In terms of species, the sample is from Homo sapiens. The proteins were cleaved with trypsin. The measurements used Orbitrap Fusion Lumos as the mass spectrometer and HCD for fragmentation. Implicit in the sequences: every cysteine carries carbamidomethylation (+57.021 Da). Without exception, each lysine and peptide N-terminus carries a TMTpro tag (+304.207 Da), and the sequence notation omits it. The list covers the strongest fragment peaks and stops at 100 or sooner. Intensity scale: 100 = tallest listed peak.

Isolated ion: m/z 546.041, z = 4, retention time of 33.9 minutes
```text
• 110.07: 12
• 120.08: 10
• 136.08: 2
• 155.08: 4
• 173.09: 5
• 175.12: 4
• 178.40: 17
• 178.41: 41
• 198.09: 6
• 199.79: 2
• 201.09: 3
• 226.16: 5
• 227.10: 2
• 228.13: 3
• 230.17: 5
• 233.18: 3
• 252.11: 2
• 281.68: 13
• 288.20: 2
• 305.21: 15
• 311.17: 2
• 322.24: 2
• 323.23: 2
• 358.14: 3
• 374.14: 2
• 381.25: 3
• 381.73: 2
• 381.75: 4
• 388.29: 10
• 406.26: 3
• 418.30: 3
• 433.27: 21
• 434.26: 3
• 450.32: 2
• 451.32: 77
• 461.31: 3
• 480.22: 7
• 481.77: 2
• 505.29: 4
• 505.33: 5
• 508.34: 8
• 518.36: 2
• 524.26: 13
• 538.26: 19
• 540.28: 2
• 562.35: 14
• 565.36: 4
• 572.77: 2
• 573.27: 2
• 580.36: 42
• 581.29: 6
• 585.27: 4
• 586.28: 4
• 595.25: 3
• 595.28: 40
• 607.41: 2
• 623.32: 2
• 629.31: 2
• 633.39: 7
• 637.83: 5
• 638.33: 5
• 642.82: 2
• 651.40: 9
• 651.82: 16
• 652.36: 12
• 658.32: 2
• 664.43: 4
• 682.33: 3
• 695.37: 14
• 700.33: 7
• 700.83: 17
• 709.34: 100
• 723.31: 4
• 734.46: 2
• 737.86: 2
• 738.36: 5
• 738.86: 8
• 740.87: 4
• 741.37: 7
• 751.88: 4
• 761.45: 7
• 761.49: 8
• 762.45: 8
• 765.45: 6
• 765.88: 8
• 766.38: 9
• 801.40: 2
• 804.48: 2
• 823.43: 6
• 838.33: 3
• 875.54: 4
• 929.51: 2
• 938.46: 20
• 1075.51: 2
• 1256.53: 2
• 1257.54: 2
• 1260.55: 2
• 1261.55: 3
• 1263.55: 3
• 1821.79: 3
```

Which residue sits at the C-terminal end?
K (lysine).

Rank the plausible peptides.
QFDQDHNLDLAEK (near certain, 99%)

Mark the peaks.
110.07	imm(H)
120.08	imm(F)
173.09	int(AE-CO)
201.09	int(AE)
226.16	y1²⁺
228.13	int(NL)
252.11	int(HN)
281.68	y2-H2O²⁺
305.21	intact tag
433.27	b1
451.32	y1
480.22	int(DHNL)
538.26	b6²⁺
562.35	y2-H2O
580.36	y2
586.28	b7-H2O²⁺
595.28	b7²⁺
633.39	y3-H2O
642.82	b8-H2O²⁺
651.40	y3
651.82	b8²⁺
695.37	b3
700.33	b9-H2O²⁺
700.83	b9-NH3²⁺
709.34	b9²⁺
765.88	b10²⁺
766.38	b10²⁺ isotope
801.40	b11²⁺
823.43	b4
938.46	b5
1075.51	b6